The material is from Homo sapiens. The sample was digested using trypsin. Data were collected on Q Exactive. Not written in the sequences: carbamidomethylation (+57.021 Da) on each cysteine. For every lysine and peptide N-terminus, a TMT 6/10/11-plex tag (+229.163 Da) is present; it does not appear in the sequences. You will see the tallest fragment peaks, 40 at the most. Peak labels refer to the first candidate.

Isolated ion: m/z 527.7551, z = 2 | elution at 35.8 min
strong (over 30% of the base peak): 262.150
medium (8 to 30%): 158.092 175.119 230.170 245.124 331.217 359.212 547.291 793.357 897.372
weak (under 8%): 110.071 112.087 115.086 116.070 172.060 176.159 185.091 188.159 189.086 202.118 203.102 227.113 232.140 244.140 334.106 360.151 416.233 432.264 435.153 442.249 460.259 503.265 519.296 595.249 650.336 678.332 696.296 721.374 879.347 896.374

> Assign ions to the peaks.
{"y1 +R": 175.119, "y2 +S": 262.150, "y5 +SMD": 595.249, "y6 +T": 696.296, "b1 +E": 359.212, "b2 +T": 460.259, "b3 +S": 547.291, "b4 +M": 678.332, "b5 +D": 793.357, "y1-NH3": 158.092, "y2-H2O": 244.140, "y2-NH3": 245.124, "y3-NH3": 360.151, "b2-H2O": 442.249, "a1": 331.217, "a2": 432.264, "a3": 519.296, "a4": 650.336, "internal TS": 189.086, "internal SMD": 334.106, "internal TSMD": 435.153, "Imm-R-NH3": 112.087, "intact tag": 230.170}

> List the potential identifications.
ETSMDSR [99%]

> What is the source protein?
PC4 and SFRS1-interacting protein (PSIP1, O75475), residues 345 to 351.

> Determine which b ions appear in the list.
b1, b2, b3, b4 and b5.

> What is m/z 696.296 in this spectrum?
The peak at m/z 696.296 is the ion y6, which here means the last 6 residues (TSMDSR), charge 1+.

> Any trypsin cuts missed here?
None.